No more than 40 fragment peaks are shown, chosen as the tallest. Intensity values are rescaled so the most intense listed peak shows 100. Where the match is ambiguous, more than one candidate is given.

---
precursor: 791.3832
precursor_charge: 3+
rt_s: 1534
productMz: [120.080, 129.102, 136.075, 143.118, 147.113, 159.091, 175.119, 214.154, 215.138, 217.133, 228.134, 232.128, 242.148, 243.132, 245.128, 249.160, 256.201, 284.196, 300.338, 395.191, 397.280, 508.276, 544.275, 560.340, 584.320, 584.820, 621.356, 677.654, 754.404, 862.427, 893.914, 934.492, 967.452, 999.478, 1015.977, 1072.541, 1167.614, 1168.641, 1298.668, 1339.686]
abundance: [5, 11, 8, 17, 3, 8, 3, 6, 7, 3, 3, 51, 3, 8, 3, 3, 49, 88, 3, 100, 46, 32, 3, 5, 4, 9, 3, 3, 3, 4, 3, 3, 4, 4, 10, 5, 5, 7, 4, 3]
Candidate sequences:
1. ELVPFEEC[Propionamide]LELHSTDEGVVR, 0.35
Fragment annotation:
  1015.98 y17^2+
  243.13 b2
  215.14 a2
  120.08 immonium F
  999.48 y9
  967.45 y16^2+
  862.43 y8
  175.12 y1
  677.65 y17^3+
  893.91 y15^2+

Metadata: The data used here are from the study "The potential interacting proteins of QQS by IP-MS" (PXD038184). Sample organism: Arabidopsis thaliana. Conditions of this sample: material: anthers; time: flower stage 12-15; extract: immunoprecipitate. Digested with trypsin. Acquisition details: instrument LTQ, fragmentation HCD.